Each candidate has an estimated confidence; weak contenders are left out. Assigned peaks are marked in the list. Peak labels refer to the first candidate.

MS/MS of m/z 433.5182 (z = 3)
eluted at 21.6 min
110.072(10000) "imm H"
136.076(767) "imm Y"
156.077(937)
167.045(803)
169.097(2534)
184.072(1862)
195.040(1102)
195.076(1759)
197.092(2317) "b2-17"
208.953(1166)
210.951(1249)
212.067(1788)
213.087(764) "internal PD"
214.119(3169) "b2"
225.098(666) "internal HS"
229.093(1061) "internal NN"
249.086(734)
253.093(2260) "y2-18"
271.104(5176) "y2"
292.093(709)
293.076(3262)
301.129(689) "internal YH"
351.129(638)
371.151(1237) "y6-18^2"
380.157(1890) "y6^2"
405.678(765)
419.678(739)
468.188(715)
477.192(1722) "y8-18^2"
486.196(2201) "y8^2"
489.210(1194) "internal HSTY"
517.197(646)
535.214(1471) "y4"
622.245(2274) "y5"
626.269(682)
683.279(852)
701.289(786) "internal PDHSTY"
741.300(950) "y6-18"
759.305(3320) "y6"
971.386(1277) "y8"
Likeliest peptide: VNNPDHSTYHD [99%]
Modified residues: none
Formula: C54H75N17O21
Calculated monoisotopic mass: 1297.5323 Da
Observed mass: 1297.533 Da

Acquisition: The analysed material came from Homo sapiens. Ion dissociation was performed by HCD.